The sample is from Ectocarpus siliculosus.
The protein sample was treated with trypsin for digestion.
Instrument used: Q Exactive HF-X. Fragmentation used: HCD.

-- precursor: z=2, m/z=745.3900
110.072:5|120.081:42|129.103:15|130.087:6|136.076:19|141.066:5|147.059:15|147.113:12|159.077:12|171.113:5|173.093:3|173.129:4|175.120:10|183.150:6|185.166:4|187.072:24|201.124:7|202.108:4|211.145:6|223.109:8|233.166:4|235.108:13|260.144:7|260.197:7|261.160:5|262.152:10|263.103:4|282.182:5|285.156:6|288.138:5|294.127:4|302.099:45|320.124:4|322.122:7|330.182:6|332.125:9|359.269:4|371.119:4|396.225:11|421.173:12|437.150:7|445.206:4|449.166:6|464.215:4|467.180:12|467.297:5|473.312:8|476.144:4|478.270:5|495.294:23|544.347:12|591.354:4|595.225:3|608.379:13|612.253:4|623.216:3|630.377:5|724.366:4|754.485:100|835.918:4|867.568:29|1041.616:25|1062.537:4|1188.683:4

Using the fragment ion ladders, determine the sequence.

The precursor, m/z 745.3900 with charge state 2+, has neutral mass 1488.765 Da.

Starting from water plus a proton (19.018), the y series reads from the C-terminus:
y1 147.113: +128.095 = K
y2 260.197: +113.084 = L/I
y3 359.269: +99.072 = V
y4 473.312: +114.043 = N
y5 544.347: +71.035 = A
y7 754.485: +210.138 = a gap, perhaps L/I + P
y8 867.568: +113.083 = L/I
y(n) 1041.616: +174.048 = possibly S + S
y(n) 1188.683: +147.067 = F
Subtracting the last y ion from MH+: 301.09 = a gap, perhaps D + W

The b ladder begins at 1.007 (a proton) and is read from the N-terminus:
b(n) 187.072: +186.065 = a gap, perhaps W, or A + D, or E + G
b(n) 302.099: +115.027 = D
b(n) 449.166: +147.067 = F
b(n) 623.216: +174.050 = possibly S + S

Result: <186.065>DF<174.050>L<210.138>ANVLK, incomplete where a mass is shown. Mass does not tell L from I, so L stands for either.

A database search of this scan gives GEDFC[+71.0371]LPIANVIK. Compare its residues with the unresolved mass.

The gap of 186.065 is GE, calculated 186.064.
The gap of 174.050 is C[+71.0371], calculated 174.046.
The gap of 210.138 is PI, calculated 210.137.
The peptide's calculated mass is 1488.765 Da.

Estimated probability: 90%
Assigned peaks: 120.081 F immonium; 129.103 y1-H2O; 130.087 y1-NH3; 147.113 y1; 159.077 a2; 183.150 internal LP-CO; 187.072 b2; 211.145 internal LP; 235.108 internal DF-CO; 260.144 internal C[+71.0371]L-CO; 260.197 y2; 263.103 internal DF; 282.182 internal PIA; 285.156 internal ANV; 288.138 internal C[+71.0371]L; 294.127 internal FC[+71.0371]-CO; 302.099 b3; 322.122 internal FC[+71.0371]; 359.269 y3; 396.225 internal PIAN; 421.173 a4; 437.150 internal DFC[+71.0371]; 449.166 b4; 473.312 y4; 495.294 internal PIANV; 544.347 y5; 608.379 internal PIANVI; 623.216 b5; 754.485 y7; 867.568 y8; 1041.616 y9; 1188.683 y10